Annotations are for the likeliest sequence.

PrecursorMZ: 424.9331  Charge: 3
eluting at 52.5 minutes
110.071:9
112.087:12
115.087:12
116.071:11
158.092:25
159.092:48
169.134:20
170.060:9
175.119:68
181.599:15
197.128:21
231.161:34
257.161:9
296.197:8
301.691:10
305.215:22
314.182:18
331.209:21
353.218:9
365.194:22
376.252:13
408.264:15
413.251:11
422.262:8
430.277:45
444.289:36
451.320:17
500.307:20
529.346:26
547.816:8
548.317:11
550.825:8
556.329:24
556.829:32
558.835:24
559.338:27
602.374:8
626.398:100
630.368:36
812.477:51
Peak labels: 175.119 [y1 +R], 331.209 [y3 +GV], 430.277 [y4 +V], 529.346 [y5 +V], 626.398 [y6 +P], 812.477 [y7 +W], 231.161 [b1^2+ +[TMTpro]-R], 422.262 [b4^2+ +WPV], 500.307 [b6^2+ +VG], 158.092 [y1-NH3], 257.161 [y2-NH3], 314.182 [y3-NH3], 413.251 [y4-NH3], 630.368 [b2-NH3], 169.134 [int PV-CO], 197.128 [int PV], 296.197 [int PVV], 353.218 [int PVVG], 112.087 [immonium R-NH3], 159.092 [immonium W], 305.215 [tag ion]
Peptide candidates:
* [TMTpro]-RWPVVGVR [confident, 99%]
PTMs: a TMTpro tag on the N-terminus | Chemical formula: C53[13C]7H98N16[15N]2O12 | Calculated mass: 1271.7787 Da | Mass error: -1.0 ppm | Intensity explained: 66% | Cleavages seen: 7 of 7 | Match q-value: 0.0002

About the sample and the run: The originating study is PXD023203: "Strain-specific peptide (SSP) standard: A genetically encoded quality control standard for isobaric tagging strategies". Sampled organism(s): Mus musculus. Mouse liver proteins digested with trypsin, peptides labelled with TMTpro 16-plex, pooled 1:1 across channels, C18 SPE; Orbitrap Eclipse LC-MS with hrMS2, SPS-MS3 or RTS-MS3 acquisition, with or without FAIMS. Proteolysis was carried out with trypsin. Which instrument and fragmentation? Orbitrap Eclipse and HCD.